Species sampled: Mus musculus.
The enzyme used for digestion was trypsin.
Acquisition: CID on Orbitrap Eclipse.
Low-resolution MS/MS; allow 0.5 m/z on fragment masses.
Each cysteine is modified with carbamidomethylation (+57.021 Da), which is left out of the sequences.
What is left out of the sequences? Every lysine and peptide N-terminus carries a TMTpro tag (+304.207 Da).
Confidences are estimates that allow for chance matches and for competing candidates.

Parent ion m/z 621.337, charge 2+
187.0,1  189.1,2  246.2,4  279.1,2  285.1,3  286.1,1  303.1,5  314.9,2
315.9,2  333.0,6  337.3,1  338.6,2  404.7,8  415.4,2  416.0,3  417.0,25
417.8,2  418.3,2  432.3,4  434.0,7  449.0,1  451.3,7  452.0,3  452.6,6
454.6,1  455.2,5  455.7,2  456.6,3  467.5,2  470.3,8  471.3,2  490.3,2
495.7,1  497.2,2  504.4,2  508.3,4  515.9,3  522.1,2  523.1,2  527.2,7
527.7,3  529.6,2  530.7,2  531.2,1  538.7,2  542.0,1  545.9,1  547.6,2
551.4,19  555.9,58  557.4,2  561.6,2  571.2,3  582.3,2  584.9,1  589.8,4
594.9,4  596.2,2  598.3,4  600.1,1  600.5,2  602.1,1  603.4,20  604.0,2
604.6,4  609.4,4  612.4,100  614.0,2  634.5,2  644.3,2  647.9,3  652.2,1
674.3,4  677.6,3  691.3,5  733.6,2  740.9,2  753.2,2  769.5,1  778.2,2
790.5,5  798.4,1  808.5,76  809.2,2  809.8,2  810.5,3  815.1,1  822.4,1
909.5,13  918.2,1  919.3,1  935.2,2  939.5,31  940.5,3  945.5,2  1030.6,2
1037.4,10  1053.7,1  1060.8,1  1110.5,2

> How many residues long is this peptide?
Residue count: 8.

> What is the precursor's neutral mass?
Take the m/z, subtract 1.00728, multiply what remains by 2, and you get 1240.659 Da.

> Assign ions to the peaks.
- y3 +NGL, 303.1
- y6 +AWM, 691.3
- b2 +FV, 551.4
- b4 +AW, 808.5
- b5 +M, 939.5
- b7 +NG, 1110.5
- y3-H2O, 285.1
- y4-NH3, 417.0
- y5-NH3, 603.4
- y6-NH3, 674.3
- prec-H2O²⁺, 612.4
- b5 iso1, 940.5

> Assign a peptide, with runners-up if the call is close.
FVAWMNGL
Chance of being right: 99%
Could also be: none in contention

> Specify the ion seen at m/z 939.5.
The ion b5 gives the peak at m/z 939.5; it corresponds to the first 5 residues (FVAWM), charge 1+.

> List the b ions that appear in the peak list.
b2, b4, b5 and b7.